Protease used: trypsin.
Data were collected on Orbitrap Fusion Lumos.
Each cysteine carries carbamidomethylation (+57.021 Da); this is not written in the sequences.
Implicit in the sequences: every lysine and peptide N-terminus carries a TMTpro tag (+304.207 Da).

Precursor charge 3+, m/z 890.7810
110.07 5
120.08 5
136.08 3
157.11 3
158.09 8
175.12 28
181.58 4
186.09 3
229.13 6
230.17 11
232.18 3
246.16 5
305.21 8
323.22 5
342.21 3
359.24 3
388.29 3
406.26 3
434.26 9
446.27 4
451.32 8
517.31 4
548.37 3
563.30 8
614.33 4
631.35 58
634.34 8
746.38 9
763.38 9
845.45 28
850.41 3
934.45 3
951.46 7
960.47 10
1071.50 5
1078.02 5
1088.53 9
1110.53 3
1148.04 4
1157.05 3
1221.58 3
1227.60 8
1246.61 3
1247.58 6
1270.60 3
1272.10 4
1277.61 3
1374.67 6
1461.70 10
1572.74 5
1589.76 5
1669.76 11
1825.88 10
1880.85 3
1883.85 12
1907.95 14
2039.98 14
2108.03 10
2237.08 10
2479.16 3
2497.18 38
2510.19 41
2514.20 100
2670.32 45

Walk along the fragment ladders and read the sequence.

With m/z 890.7810 and charge 3+, the precursor has a neutral mass of 2669.321 Da.

y series, read from the C-terminus, starting from water plus a proton (19.018):
y1 175.12: +156.10 = R
y2 246.16: +71.04 = A
y3 359.24: +113.08 = L/I
y4 446.27: +87.03 = S
y5 517.31: +71.04 = A
y6 631.35: +114.04 = N
y7 746.38: +115.03 = D
y8 845.45: +99.07 = V
y9 960.47: +115.02 = D
y10 1088.53: +128.06 = Q
y(n) 1907.95: +819.42 = unidentified residues
y(n) 2108.03: +200.08 = a gap, perhaps A + E
y(n) 2237.08: +129.05 = E
End of the y ladder to MH+: 433.25 = E with the terminal +304.21

b series read N-terminus first; origin at a proton (1.007):
b1 434.26: +433.25 = E with the terminal +304.21
b2 563.30: +129.04 = E
b3 634.34: +71.04 = A
b4 763.38: +129.04 = E
b5 850.41: +87.03 = S
b6 951.46: +101.05 = T
b(n) 1825.88: +874.42 = unidentified residues
b(n) 2039.98: +214.10 = a gap, perhaps D + V

The complement of y 1088.53 lies 631.35 from b 951.46: unidentified residues

So far the sequence reads EEAEST[631.35 Da]QDVDNASLAR, with masses in place of the unread parts. L = Leu or Ile.

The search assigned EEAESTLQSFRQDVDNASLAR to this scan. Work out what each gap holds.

The gap of 631.35 is LQSFR, calculated 631.344.
Its calculated mass is 2669.322 Da, and the precursor gives 2669.321.

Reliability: firm
Annotated peaks:
m/z 120.08: imm(F)
m/z 157.11: y1-H2O
m/z 158.09: y1-NH3
m/z 175.12: y1
m/z 186.09: internal-NA
m/z 229.13: y2-NH3
m/z 246.16: y2
m/z 305.21: whole tag
m/z 342.21: y3-NH3
m/z 359.24: y3
m/z 406.26: a1
m/z 434.26: b1
m/z 446.27: y4
m/z 517.31: y5
m/z 563.30: b2
m/z 614.33: y6-NH3
m/z 631.35: y6
m/z 634.34: b3
m/z 746.38: y7
m/z 763.38: b4
m/z 845.45: y8
m/z 850.41: b5
m/z 951.46: b6
m/z 960.47: y9
m/z 1071.50: y10-NH3
m/z 1088.53: y10
m/z 1110.53: y20-NH3++
m/z 1148.04: b18-NH3++
m/z 1227.60: y11-NH3
m/z 1374.67: y12-NH3
m/z 1461.70: y13-NH3
m/z 1589.76: y14-NH3
m/z 1825.88: b13
m/z 1907.95: y17
m/z 2039.98: b15
m/z 2108.03: y19
m/z 2237.08: y20
m/z 2479.16: b20-NH3
m/z 2670.32: p